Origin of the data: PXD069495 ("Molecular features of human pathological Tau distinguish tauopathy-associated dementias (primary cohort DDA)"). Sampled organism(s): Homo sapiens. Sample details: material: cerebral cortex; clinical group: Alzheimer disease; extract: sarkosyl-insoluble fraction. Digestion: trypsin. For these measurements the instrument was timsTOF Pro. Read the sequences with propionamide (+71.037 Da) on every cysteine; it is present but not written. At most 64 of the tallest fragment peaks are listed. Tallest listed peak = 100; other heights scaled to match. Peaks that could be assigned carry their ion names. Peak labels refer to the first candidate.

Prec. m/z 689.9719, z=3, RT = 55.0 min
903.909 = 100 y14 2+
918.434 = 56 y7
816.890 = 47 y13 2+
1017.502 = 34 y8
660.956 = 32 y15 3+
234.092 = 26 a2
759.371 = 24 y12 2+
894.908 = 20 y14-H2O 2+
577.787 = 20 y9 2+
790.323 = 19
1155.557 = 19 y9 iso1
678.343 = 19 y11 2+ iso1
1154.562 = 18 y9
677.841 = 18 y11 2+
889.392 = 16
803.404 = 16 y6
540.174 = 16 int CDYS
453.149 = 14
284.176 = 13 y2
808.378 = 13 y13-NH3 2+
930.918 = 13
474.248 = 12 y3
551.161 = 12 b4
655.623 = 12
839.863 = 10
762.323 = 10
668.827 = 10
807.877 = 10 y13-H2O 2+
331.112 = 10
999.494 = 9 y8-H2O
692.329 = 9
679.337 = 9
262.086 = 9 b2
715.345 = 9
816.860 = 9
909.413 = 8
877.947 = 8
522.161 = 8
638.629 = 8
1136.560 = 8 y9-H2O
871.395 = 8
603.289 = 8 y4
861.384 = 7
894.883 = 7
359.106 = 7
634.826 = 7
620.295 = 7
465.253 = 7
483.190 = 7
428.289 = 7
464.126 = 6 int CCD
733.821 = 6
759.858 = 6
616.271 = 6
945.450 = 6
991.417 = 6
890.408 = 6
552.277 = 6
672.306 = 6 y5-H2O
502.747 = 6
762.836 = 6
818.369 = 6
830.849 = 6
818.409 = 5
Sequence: SCCDYSLHVDISEW(+3.99)HK
Confidence: 90%
Calculated monoisotopic mass: 2066.8826 Da; Mass error: +5.4 ppm; Share of listed intensity explained: 64%; Backbone bonds with an ion: 12 of 15; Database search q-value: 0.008; From protein: Dihydropyrimidinase-related protein 2 (DPYSL2, Q16555); Position in protein: 131-146; Species: Homo sapiens; Order taken from the database: S6-L7, I11-S12, H15-K16